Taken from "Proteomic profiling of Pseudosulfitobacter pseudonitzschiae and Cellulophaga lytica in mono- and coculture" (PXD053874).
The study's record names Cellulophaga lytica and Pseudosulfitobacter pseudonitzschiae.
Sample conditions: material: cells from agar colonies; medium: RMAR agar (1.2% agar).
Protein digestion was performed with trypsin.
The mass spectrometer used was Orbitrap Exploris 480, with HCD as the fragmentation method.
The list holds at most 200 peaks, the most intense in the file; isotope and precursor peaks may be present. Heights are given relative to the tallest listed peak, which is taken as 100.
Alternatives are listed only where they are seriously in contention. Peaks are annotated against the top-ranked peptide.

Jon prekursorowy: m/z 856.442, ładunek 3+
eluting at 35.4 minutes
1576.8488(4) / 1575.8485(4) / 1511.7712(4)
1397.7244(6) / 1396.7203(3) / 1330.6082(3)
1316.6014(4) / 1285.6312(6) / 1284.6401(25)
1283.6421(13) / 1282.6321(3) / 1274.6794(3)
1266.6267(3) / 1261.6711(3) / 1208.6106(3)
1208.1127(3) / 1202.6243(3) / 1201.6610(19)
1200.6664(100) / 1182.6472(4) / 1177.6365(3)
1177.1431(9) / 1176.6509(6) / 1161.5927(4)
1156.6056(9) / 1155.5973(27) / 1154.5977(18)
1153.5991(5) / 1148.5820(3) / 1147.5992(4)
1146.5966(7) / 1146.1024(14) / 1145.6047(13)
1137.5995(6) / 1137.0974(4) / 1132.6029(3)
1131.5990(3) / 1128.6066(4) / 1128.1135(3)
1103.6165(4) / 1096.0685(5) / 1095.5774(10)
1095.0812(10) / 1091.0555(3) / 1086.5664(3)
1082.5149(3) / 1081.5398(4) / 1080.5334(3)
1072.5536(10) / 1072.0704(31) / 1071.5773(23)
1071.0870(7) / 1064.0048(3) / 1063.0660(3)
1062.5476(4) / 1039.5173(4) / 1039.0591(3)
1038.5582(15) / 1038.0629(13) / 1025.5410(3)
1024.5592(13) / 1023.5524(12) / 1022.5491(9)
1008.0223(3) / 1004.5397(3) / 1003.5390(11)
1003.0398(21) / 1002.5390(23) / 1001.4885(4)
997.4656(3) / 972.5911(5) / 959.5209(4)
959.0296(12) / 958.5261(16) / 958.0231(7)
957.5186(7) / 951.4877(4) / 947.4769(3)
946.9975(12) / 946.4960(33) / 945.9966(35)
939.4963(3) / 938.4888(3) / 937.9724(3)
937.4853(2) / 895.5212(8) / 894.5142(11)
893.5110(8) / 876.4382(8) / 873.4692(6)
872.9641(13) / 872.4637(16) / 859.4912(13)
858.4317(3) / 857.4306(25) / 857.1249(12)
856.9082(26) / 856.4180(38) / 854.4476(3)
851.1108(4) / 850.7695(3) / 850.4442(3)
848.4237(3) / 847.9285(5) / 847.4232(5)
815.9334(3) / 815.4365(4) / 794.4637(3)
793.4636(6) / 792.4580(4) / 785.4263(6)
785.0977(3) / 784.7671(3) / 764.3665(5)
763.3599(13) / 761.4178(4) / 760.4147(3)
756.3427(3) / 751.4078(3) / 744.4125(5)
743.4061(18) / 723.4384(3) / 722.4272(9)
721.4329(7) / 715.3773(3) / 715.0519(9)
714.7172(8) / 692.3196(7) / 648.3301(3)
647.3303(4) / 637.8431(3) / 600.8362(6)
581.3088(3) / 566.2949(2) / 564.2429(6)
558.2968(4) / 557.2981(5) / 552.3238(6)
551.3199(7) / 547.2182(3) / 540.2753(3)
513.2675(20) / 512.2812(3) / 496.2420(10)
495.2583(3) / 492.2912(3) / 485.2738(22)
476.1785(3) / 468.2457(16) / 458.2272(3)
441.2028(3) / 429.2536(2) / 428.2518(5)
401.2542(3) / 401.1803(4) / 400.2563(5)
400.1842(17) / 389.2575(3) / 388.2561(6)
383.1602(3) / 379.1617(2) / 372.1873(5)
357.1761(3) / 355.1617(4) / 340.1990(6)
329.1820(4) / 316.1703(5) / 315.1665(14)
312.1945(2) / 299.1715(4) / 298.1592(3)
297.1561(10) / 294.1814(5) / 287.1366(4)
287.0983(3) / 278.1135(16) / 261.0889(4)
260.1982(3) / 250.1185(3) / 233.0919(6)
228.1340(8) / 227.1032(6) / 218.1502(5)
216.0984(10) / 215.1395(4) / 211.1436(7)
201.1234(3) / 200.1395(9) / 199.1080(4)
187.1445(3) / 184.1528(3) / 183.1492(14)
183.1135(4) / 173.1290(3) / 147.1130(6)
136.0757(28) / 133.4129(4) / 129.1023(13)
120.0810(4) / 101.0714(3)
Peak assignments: 147.11: y1, 260.20: y2, 388.26: y3, 743.41: y7, 1161.59: y10, 581.31: y10^2, 1274.68: y11, 637.84: y11^2, 751.41: y13^2, 815.44: y14^2, 872.46: y15^2, 946.00: y16^2, 1002.54: y17^2, 1038.06: y18^2, 1095.08: y19^2, 1145.60: y20^2, 1202.62: y21^2, 278.11: b2, 379.16: b3, 564.24: b5, 129.10: y1-18, 428.25: y4-17, 315.17: y6-17^2, 937.49: y16-17^2, 1086.57: y19-17^2, 1137.10: y20-17^2, 261.09: b2-17, 476.18: b4-17, 547.22: b5-17, 250.12: a2, 850.44: prec-18^3, 287.14: internal TNA, 299.17: internal NAL, 401.18: internal NTNA, 101.07: imm Q, 120.08: imm F, 136.08: imm Y, 389.26: y3+i, 429.25: y4-17+i, 744.41: y7+i, 815.93: y14^2+i, 872.96: y15^2+i, 873.47: y15^2+2i, 946.50: y16^2+i, 947.00: y16^2+2i, 1003.04: y17^2+i, 1003.54: y17^2+2i, 1038.56: y18^2+i, 1039.06: y18^2+2i, 1095.58: y19^2+i, 1137.60: y20-17^2+i, 1146.10: y20^2+i, 1146.60: y20^2+2i
Peptide call: YNTNALFNQNIIFRDPSNGQIK [99%]
Monoisotopic mass: 2566.2928 Da; Bond coverage: 15 of 21; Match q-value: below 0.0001; Source protein: Acriflavin resistance protein (Celly_1678, F0RAU6); Protein positions: 852-873; Protein's organism: Cellulophaga lytica; Observed mass: 2566.304 Da
Probably mixed in: VTNLEMETAGIYGLAK/2 at m/z 855.45, with 201.12: b2, 218.15: y2, 551.32: y5, 557.30: b5, 792.46: y8, 893.51: y9, 1022.55: y10, 1153.60: y11, 1282.63: y12